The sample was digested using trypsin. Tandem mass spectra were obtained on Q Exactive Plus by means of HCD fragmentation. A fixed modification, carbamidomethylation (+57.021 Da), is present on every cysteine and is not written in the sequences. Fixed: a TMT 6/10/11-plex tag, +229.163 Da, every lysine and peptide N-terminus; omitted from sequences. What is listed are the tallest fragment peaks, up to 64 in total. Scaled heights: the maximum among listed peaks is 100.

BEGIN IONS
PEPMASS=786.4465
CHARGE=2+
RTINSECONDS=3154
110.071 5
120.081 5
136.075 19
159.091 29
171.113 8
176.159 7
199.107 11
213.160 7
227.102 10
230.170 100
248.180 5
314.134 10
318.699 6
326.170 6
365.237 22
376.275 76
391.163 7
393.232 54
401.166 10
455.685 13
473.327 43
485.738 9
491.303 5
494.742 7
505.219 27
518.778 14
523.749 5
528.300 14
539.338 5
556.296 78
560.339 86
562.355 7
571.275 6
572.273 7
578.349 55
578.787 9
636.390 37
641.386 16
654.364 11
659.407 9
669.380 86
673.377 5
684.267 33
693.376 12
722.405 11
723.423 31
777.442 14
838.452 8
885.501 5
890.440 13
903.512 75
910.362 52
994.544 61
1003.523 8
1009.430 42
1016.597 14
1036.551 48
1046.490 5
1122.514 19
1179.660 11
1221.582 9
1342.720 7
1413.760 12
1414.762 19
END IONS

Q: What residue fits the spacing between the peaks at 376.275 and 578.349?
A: The separation is 202.074, consistent with tryptophan (W) with oxidation at residue mass 202.074.

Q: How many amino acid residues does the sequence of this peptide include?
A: Residue count: 8.

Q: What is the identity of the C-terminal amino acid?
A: Lysine, K.

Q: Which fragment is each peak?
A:
136.08: imm(Y)
159.09: imm(W)
230.17: intact tag
326.17: internal-PLD
365.24: a1
376.28: y1
393.23: b1
528.30: a2
556.30: b2
560.34: y2-H2O
578.35: y2
641.39: a3
669.38: b3
693.38: y3
777.44: prec-H2O 2+
885.50: y5-H2O
903.51: y5
994.54: b6
1016.60: y6
1179.66: y7

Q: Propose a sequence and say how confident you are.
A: YYLPLDW(+15.99)K
Estimated confidence: high, 90%

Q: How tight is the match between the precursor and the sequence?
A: Compared with the calculated m/z (786.4473), the error amounts to -1.1 ppm.